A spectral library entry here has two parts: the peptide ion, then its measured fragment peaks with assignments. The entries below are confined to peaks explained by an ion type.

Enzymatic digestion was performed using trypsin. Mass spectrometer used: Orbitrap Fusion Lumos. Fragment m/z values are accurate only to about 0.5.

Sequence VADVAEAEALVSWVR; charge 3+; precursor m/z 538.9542
171.07 4 b2
175.14 4 y1
286.14 8 b3
385.24 6 b4
456.27 7 b5
460.32 20 y3
530.34 3 y4-NH3
547.35 93 y4
585.33 17 b6
628.40 4 y5-H2O
638.39 3 b7-H2O
646.38 100 y5
656.32 17 b7
657.18 3 b7 M+1
741.47 4 y6-H2O
757.39 16 a8
759.46 39 y6
785.39 26 b8
830.53 33 y7
856.41 35 b9
959.65 11 y8
969.56 8 b10
1030.59 11 y9
1159.66 4 y10
1230.77 3 y11
Confidence: confident